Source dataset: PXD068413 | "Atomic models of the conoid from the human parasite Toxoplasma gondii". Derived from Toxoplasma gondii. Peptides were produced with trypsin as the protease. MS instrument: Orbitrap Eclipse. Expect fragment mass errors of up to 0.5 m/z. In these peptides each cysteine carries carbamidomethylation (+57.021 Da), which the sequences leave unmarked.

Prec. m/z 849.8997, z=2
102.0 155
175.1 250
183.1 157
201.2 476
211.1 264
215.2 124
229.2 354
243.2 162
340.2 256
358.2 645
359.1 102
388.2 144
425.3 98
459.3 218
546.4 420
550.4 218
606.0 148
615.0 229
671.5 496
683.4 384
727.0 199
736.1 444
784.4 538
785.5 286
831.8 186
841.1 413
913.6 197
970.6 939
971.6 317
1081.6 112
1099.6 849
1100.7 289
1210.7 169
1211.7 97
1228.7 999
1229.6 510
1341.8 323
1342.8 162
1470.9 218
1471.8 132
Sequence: EVEIEEGETHSAGGVR [firm, 99%]
Monoisotopic mass: 1697.7857 Da
Backbone bonds with an ion: 12 of 15
Taxon: Toxoplasma gondii
Fragment annotation: a1 102.0, y1 175.1, a2 201.2, b2-H2O 211.1, b2 229.2, b3-H2O 340.2, b3 358.2, b3 isotope 359.1, y4 388.2, y5 459.3, y6 546.4, y11++ 550.4, y12-H2O++ 606.0, y12++ 615.0, y13++ 671.5, y7 683.4, y14-H2O++ 727.0, y14++ 736.1, y8 784.4, y8 isotope 785.5, parent-H2O++ 841.1, y9 913.6, y10 970.6, y10 isotope 971.6, y11-H2O 1081.6, y11 1099.6, y11 isotope 1100.7, y12-H2O 1210.7, y12-H2O isotope 1211.7, y12 1228.7, y12 isotope 1229.6, y13 1341.8, y13 isotope 1342.8, y14 1470.9, y14 isotope 1471.8